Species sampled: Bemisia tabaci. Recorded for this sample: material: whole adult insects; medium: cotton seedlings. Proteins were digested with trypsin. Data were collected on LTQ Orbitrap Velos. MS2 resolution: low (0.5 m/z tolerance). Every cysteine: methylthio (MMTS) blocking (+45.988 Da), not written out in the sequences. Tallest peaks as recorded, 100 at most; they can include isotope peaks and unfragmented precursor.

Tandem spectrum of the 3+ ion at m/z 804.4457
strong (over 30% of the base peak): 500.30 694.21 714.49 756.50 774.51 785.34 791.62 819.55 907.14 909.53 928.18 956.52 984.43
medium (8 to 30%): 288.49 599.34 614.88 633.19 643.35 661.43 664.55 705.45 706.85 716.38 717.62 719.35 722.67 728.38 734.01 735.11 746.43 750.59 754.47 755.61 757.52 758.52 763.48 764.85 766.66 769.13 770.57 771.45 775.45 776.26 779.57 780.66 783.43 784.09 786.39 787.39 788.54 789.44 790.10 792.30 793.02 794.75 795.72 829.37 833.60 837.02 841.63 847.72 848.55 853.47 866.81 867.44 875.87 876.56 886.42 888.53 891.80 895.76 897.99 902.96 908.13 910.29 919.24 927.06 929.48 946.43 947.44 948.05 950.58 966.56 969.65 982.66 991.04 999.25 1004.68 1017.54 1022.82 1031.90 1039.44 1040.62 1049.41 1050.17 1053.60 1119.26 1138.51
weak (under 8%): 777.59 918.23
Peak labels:
- y4, 500.30
- y5, 599.34
- y6, 728.38
- y7, 785.34
- y8, 886.42
- y13++, 714.49
- y15++, 819.55
- b6, 661.43
- b7, 774.51
- b9, 984.43
- b13++, 706.85
- b14++, 763.48
- b17++, 907.14
- b18++, 956.52
- b21++, 1119.26
- b6-H2O, 643.35
- b7-H2O, 756.50
- b8-H2O, 853.47
- b9-H2O, 966.56
- b7-H2O isotope, 757.52
- b7 isotope, 775.45
- y7 isotope, 786.39
Top candidate: LTVPSYIPLPPYALTGEVPDLR 99%
Modified residues: none | Calculated mass: 2410.3148 Da | Organism: Bemisia tabaci | Precursor neutral mass: 2410.315 Da